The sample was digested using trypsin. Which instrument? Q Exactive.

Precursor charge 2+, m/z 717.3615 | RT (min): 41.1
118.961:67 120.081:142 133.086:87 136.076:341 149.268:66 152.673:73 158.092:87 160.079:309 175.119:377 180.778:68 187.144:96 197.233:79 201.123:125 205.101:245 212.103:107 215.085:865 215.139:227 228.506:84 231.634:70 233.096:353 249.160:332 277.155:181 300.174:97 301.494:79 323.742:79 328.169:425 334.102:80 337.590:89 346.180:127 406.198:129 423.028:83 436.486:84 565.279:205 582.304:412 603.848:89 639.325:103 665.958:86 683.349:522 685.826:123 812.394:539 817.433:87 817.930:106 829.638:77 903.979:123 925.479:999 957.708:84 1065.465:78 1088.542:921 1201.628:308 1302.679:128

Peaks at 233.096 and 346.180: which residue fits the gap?
The interval measures 113.084 and matches leucine or isoleucine (L/I), residue mass 113.084.

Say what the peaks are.
m/z 175.119: y1
m/z 582.304: y4
m/z 683.349: y5
m/z 812.394: y6
m/z 925.479: y7
m/z 1088.542: y8
m/z 1201.628: y9
m/z 1302.679: y10
m/z 233.096: b2
m/z 346.180: b3
m/z 158.092: y1-NH3
m/z 565.279: y4-NH3
m/z 215.085: b2-H2O
m/z 328.169: b3-H2O
m/z 205.101: a2
m/z 187.144: TL-CO internal
m/z 215.139: TL internal
m/z 249.160: LY-CO internal
m/z 277.155: LY internal
m/z 406.198: YLE internal
m/z 120.081: imm. F
m/z 136.076: imm. Y

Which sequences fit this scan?
MTLYLETPYFR
Est. probability: 99%

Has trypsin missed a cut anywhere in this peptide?
Zero.